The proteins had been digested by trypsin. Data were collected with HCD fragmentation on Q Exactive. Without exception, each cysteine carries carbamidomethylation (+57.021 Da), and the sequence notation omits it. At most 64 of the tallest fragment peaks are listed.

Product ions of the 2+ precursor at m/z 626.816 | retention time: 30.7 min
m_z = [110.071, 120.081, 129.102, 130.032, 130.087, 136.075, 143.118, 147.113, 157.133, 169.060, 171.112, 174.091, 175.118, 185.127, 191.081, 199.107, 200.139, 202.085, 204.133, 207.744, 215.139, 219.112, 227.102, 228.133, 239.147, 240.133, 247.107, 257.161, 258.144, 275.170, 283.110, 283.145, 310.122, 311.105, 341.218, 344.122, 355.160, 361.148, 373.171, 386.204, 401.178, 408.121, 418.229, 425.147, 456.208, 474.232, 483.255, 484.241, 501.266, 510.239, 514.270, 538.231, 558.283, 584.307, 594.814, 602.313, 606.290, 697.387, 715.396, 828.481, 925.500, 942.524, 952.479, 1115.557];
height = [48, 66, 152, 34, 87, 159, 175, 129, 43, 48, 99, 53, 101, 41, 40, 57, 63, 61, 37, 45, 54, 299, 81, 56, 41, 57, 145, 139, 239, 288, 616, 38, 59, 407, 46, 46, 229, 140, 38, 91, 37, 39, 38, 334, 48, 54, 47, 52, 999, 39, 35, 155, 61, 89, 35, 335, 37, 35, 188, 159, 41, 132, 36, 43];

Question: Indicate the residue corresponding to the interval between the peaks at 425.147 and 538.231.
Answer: gap=113.084; residue=leucine or isoleucine (L/I); residue mass=113.084

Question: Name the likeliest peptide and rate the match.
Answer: M(+15.99)YNLLTPEQK
Certainty: very high, 99%
Alternative assignments: nothing close

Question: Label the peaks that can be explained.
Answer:
| m/z | ion |
|---|---|
| 147.113 | y1 |
| 275.170 | y2 |
| 501.266 | y4 |
| 602.313 | y5 |
| 715.396 | y6 |
| 828.481 | y7 |
| 942.524 | y8 |
| 311.105 | b2 |
| 425.147 | b3 |
| 538.231 | b4 |
| 129.102 | y1-H2O |
| 130.087 | y1-NH3 |
| 257.161 | y2-H2O |
| 258.144 | y2-NH3 |
| 386.204 | y3-H2O |
| 483.255 | y4-H2O |
| 484.241 | y4-NH3 |
| 584.307 | y5-H2O |
| 697.387 | y6-H2O |
| 925.500 | y8-NH3 |
| 247.107 | b2-CH4SO |
| 361.148 | b3-CH4SO |
| 408.121 | b3-NH3 |
| 474.232 | b4-CH4SO |
| 283.110 | a2 |
| 510.239 | a4 |
| 594.814 | precursor-CH4SO++ |
| 171.112 | int TP-CO |
| 199.107 | int TP |
| 200.139 | int NL-CO |
| 215.139 | int LT |
| 227.102 | int PE |
| 228.133 | int NL |
| 341.218 | int NLL |
| 355.160 | int PEQ |
| 456.208 | int TPEQ |
| 136.075 | imm. Y |